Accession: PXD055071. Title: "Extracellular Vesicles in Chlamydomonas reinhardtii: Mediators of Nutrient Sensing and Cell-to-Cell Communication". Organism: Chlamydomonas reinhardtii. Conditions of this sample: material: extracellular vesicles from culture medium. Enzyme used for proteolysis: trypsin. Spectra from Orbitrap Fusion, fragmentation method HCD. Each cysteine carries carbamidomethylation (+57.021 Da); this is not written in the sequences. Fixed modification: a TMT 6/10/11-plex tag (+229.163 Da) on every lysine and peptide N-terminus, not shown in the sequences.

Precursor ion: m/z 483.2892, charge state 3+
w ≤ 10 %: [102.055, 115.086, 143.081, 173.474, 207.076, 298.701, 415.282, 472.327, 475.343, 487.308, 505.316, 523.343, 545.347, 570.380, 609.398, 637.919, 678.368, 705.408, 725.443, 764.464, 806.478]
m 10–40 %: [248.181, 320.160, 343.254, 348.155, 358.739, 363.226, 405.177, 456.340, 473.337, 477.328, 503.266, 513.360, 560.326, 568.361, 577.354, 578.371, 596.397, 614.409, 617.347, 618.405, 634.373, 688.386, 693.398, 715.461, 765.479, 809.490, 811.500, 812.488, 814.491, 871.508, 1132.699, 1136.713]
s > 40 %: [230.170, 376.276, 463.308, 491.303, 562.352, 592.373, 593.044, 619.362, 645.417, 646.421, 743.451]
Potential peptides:
- LLGTEAGNSK [99%]
Theoretical neutral mass: 1446.8448 Da
Precursor mass error: +0.7 ppm
Bonds covered: 9 of 9
From protein: Nop domain-containing protein (CHLRE_10g441400v5, A0A2K3DAI9)
Neutral mass: 1446.846 Da
Matched peaks:
y1: 376.276
b5: 743.451
cleaved tag: 230.170
y2: 463.308
y4: 634.373
y4-NH3: 617.347
b4: 614.409
b4-H2O: 596.397
b3: 513.360
y3: 577.354
b2: 456.340
b7: 871.508
b1: 343.254
a5: 715.461
b6: 814.491
y3-NH3: 560.326
y5-NH3: 688.386
y5: 705.408
immonium E: 102.055
b5-H2O: 725.443